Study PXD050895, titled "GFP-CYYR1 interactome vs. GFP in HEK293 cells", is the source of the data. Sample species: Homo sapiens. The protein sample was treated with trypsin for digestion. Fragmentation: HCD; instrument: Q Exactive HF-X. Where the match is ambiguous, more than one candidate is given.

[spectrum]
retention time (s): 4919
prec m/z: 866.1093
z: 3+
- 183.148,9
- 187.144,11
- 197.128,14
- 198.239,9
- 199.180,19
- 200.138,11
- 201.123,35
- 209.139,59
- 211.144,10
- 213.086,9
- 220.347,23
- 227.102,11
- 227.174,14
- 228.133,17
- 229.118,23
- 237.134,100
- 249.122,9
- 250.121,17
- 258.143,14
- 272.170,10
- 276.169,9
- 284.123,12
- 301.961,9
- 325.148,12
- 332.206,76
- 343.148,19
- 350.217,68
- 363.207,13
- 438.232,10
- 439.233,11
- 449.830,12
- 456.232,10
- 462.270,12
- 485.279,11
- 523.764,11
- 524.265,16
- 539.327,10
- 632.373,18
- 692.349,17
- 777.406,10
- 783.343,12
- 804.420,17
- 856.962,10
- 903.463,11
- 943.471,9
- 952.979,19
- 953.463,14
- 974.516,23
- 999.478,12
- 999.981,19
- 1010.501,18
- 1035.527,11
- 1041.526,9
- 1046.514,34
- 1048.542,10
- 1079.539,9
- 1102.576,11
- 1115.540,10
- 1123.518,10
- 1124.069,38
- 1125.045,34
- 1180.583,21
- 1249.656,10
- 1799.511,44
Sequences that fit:
* HVIPMNPNTDDLFKAVGDGIVLCK, 0.90
Elemental formula: C115H186N30O34S2
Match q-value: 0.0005
Source protein: Plastin-3 (PLS3, P13797)
Taxon: Homo sapiens
Precursor neutral mass: 2595.306 Da
Annotation: y2 at 250.121 | y3 at 363.207 | y4 at 462.270 | y6 at 632.373 | y8 at 804.420 | y10 at 974.516 | y18 2+ at 952.979 | y21 2+ at 1124.069 | y22 2+ at 1180.583 | b2 at 237.134 | b3 at 350.217 | b6 at 692.349 | b8 at 903.463 | y21-NH3 2+ at 1115.540 | b3-H2O at 332.206 | a2 at 209.139 | int(IP-CO) at 183.148 | int(KA) at 200.138 | int(DL-CO) at 201.123 | int(IP) at 211.144 | int(AVG) at 228.133 | int(DL) at 229.118 | int(FK) at 276.169